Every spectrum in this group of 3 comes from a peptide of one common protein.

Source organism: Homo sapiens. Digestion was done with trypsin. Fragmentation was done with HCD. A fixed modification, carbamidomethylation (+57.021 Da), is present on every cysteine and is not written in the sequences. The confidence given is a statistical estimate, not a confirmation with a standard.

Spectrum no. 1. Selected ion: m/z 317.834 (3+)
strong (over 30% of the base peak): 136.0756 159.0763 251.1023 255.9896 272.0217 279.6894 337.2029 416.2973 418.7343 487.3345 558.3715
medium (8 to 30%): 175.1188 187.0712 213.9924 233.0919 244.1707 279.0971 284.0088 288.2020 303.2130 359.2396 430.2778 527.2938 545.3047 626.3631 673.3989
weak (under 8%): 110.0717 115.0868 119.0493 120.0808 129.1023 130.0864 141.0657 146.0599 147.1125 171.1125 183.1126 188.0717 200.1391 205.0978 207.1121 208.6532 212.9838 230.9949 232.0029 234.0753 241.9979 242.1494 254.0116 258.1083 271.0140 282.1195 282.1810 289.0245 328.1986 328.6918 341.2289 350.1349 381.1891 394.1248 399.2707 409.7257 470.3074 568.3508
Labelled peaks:
y1 +K 147.11
y2 +R 303.21
y3 +L 416.30
y3^2 208.65
y4 +A 487.33
y4^2 244.17
y5 +A 558.37
y5^2 279.69
y6 +D 673.40
y6^2 337.20
y7^2 +Y 418.73
b2 +N[Deamidated]Y 279.10
b3 +D 394.12
y1-18 129.10
y1-17 130.09
y3-17 399.27
y3-17^2 200.14
y4-17 470.31
y6-18^2 328.20
y6-17^2 328.69
y7-18^2 409.73
a2 251.10
internal DA-28 159.08
internal DA 187.07
internal DAA 258.11
internal ALR 341.23
internal YDA 350.13
imm Y 136.08
Hits: {"N[Deamidated]YDAALRK": "almost certain"}

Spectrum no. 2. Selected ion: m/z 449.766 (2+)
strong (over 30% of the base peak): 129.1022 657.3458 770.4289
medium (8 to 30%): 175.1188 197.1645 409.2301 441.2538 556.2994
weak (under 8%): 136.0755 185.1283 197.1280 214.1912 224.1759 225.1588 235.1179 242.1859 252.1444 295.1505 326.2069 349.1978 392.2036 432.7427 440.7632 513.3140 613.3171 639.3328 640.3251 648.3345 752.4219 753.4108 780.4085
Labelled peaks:
y1 +R 175.12
y3 +PH 409.23
y4 +F 556.30
y5 +T 657.35
y6 +I 770.43
b2 +KI 242.19
y2-17 295.15
y3-17 392.20
y5-18 639.33
y5-17 640.33
y6-18 752.42
b2-18 224.18
b2-17 225.16
b3-17 326.21
a2 214.19
p-18^2 440.76
p-17^2 441.25
internal PH 235.12
Hits: {"KITFPHR": "almost certain"}

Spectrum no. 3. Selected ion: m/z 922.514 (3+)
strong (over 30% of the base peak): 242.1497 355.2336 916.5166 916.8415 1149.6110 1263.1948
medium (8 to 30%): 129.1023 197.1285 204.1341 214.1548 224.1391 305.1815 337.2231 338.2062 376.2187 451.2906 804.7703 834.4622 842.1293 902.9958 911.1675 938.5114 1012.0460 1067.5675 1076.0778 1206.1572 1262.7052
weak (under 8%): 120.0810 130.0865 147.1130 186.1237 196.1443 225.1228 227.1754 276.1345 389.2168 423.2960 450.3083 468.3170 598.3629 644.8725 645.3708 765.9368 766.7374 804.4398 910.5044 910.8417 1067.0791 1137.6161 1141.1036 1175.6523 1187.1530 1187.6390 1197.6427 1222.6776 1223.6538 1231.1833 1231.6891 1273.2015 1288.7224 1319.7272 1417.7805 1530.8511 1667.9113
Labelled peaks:
y1 +K 147.11
y2 +G 204.13
y3 +T 305.18
y4 +A 376.22
y11 1175.65
y12^2 +L 644.87
y13 +E 1417.78
y14 +L 1530.85
y14^2 765.94
y15 +H 1667.91
y15^2 834.46
y16^2 +H 903.00
y17^2 +A 938.51
y18^2 +F 1012.05
y19^2 +Q 1076.08
y20^2 +F 1149.61
y21^2 +L 1206.16
y21^3 804.44
y22^2 +L 1262.71
y22^3 842.13
b2 +QL 242.15
b3 +L 355.23
b4 +L 468.32
b21^2 1231.18
y1-18 129.10
y1-17 130.09
y2-18 186.12
y19-18^2 1067.08
y19-17^2 1067.57
y20-17^2 1141.10
y21-17^2 1197.64
b2-18 224.14
b2-17 225.12
b3-18 337.22
b3-17 338.21
b4-18 450.31
b4-17 451.29
b5-17 598.36
b19-17^2 1137.62
b20-17^2 1187.15
a2 214.15
p-18^3 916.52
p-17^3 916.84
internal LL 227.18
internal FQ 276.13
internal LFQ 389.22
imm F 120.08
y12^2 M+1 645.37
y21^3 M+1 804.77
b21^2 M+1 1231.69
Hits: {"QLLLFQFAHHLELWRLGSTVATGK": "almost certain"}

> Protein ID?
U3 small nucleolar RNA-associated protein 4 homolog (UTP4, Q969X6).

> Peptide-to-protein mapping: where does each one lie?
NYDAALRK (322-329), KITFPHR (329-335), QLLLFQFAHHLELWRLGSTVATGK (345-368).

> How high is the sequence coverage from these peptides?
Sequence coverage is 6% (38 of 686 residues).